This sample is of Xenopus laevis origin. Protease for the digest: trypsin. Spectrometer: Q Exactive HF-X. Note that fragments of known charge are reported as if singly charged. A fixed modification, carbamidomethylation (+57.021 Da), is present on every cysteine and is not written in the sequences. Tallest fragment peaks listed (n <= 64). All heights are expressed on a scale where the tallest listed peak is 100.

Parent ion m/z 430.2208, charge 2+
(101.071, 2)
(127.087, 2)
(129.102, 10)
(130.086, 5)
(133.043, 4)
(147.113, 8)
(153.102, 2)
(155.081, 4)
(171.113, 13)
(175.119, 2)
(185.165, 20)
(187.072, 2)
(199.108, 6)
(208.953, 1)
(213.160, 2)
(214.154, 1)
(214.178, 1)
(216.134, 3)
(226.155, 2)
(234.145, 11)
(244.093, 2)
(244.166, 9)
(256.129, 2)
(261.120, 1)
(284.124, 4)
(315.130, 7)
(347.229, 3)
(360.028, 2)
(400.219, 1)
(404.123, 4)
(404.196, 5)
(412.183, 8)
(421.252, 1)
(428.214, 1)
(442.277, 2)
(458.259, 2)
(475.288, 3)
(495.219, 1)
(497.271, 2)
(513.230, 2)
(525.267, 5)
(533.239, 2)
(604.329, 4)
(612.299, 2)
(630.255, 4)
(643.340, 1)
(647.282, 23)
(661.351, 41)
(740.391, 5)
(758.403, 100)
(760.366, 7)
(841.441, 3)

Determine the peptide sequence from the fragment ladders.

The 2+ precursor ion, m/z 430.2208, has neutral mass 858.427 Da.

Reading the y ions from the C-terminus, with water plus a proton (19.018) as the start:
y1 147.113: +128.095 = K
y2 244.166: +97.053 = P
y3 404.196: +160.030 = C(+57.02)
y4 533.239: +129.043 = E
y5 647.282: +114.043 = N
y6 760.366: +113.084 = L/I
What is left from the last y ion to MH+: 99.07 = V

Matched peptide: VINECPK. Calculated mass: 858.427 Da. The masses do not tell L from I, so that choice is not read from the ladders.

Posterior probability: 0.99
Peak assignments: y(1)-H2O (129.102) | y(1)-NH3 (130.086) | immonium C(cam) (133.043) | y(1) (147.113) | a(2) (185.165) | b(2) (213.160) | y(2)-H2O (226.155) | y(2) (244.166) | internal NEC (404.123) | y(3) (404.196) | y(4) (533.239) | y(5)-NH3 (630.255) | y(5) (647.282) | y(6) (760.366)